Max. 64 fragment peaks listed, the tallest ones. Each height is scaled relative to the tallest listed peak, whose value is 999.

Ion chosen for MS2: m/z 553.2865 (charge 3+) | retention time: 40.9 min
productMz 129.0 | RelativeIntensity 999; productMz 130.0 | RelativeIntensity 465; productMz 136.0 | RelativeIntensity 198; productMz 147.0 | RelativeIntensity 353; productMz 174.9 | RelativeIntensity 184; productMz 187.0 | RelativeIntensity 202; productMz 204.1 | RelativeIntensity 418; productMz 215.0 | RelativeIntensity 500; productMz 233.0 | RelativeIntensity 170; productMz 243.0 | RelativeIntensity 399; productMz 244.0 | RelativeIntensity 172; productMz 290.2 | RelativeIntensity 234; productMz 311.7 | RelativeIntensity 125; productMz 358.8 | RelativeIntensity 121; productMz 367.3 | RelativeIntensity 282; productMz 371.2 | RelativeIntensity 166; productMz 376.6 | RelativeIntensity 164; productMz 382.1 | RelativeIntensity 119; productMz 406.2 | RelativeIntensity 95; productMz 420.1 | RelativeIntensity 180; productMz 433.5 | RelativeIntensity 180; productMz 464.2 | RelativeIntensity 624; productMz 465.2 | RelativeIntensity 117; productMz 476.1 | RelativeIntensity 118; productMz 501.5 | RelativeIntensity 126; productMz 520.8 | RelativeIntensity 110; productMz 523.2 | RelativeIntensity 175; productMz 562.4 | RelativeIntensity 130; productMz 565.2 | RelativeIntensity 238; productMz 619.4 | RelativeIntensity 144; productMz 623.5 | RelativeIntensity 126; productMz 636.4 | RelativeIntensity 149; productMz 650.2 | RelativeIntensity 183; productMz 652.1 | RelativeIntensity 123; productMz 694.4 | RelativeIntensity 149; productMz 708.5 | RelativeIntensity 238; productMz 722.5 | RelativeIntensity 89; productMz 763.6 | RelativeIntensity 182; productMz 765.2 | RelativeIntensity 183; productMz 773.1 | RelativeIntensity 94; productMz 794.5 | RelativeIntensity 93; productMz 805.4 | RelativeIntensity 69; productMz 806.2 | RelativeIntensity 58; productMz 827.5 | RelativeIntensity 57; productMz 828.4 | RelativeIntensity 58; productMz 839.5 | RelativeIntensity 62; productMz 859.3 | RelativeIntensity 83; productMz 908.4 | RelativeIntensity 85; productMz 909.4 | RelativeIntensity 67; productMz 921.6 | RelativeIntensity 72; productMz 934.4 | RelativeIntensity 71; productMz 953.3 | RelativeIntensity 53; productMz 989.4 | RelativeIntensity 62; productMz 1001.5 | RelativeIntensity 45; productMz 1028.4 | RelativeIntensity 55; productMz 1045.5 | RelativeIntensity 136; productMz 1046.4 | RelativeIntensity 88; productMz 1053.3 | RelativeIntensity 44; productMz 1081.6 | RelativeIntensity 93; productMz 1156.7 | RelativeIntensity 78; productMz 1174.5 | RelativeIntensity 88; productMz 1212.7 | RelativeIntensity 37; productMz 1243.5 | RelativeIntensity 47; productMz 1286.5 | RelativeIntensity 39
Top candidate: LELKEHDVETPYGK (prob. 99%)
Modified residues: none
Calculated monoisotopic mass: 1656.8359 Da
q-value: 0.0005
From protein: Protein NDRG1a isoform X1 (ndrg1a, A0AC58HZ95)
Location: 27-40
Ion assignments: 129.0 y1-H2O; 136.0 Imm-Y; 147.0 y1; 187.0 y2-NH3; 204.1 y2; 215.0 a2; 243.0 b2; 367.3 y3; 433.5 b7^2+; 464.2 y4; 465.2 y4 M+1; 523.2 y9^2+; 565.2 y5; 652.1 y11^2+; 694.4 y6; 708.5 y12^2+; 773.1 y13^2+; 908.4 y8; 1028.4 y9-NH3; 1045.5 y9; 1046.4 y9 M+1; 1174.5 y10

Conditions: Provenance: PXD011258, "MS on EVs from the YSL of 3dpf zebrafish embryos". Origin (species): Danio rerio. Digest: trypsin. The spectra come from LTQ Orbitrap, and fragmentation was by HCD. Fragment tolerance: 0.5 m/z.